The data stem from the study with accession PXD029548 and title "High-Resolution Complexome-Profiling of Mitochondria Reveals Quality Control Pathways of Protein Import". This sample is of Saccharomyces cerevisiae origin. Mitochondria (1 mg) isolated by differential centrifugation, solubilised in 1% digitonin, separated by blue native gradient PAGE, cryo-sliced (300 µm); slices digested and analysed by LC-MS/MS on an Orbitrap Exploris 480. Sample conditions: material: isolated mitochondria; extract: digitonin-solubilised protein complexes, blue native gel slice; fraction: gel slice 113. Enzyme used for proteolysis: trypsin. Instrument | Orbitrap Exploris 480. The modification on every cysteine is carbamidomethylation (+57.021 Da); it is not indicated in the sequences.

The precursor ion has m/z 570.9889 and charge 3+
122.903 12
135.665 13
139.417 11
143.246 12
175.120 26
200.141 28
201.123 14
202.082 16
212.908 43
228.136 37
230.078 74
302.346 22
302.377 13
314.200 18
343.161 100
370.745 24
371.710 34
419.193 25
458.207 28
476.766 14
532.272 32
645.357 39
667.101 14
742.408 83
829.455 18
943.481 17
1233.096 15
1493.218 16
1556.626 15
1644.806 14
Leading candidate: KRQELLNSPLIEDR
Conf.: high, 99%
Other contenders: none close
Elemental formula: C73H127N23O24
Monoisotopic mass: 1709.9424 Da
Explained intensity: 35%
Cleavages seen: 7 of 13
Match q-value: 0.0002
Measured neutral mass: 1709.945 Da
Stretches of unproven order: K1-L6, E12-D13
Peak identities:
122.903 12 ?
135.665 13 ?
139.417 11 ?
143.246 12 ?
175.120 26 y1
200.141 28 ?
201.123 14 ?
202.082 16 ?
212.908 43 ?
228.136 37 ?
230.078 74 ?
302.346 22 ?
302.377 13 ?
314.200 18 ?
343.161 100 ?
370.745 24 ?
371.710 34 y6++
419.193 25 y3
458.207 28 ?
476.766 14 b8-NH3++
532.272 32 y4
645.357 39 y5
667.101 14 ?
742.408 83 y6
829.455 18 y7
943.481 17 y8
1233.096 15 ?
1493.218 16 ?
1556.626 15 ?
1644.806 14 ?